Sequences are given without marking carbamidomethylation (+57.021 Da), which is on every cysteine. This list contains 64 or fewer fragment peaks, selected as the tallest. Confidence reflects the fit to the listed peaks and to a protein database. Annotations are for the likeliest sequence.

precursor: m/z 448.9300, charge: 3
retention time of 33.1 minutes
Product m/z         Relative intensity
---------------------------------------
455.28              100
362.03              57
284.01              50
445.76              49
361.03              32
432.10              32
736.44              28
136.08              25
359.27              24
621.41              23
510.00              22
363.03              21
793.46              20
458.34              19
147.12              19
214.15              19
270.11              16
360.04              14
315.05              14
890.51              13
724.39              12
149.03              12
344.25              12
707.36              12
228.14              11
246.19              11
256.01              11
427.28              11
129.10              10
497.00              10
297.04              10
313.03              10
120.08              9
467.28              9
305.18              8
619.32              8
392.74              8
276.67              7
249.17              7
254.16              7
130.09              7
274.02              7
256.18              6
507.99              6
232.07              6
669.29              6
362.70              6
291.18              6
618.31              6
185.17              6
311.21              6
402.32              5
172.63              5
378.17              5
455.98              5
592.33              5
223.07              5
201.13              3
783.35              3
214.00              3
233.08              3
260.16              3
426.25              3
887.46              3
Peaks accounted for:
147.12  y1
246.19  y2
359.27  y3
458.34  y4
621.41  y5
311.21  y5(2+)
736.44  y6
793.46  y7
890.51  y8
445.76  y8(2+)
256.18  b2
455.28  b4
228.14  b4(2+)
276.67  b5(2+)
305.18  b6(2+)
724.39  b7
362.70  b7(2+)
887.46  b8
129.10  y1-H2O
130.09  y1-NH3
592.33  b6-NH3
707.36  b7-NH3
427.28  a4
136.08  immonium Y
Matches:
* VRAQPGDYVLVK [almost certain]
Calculated monoisotopic mass: 1343.7561 Da
Matched intensity: 48%
From protein: Mitochondrial tRNA methylthiotransferase CDK5RAP1 (CDK5RAP1, Q96SZ6)
Protein's organism: Homo sapiens

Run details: The sample is from Homo sapiens. The proteins underwent trypsin digestion. MS/MS fragmentation: HCD.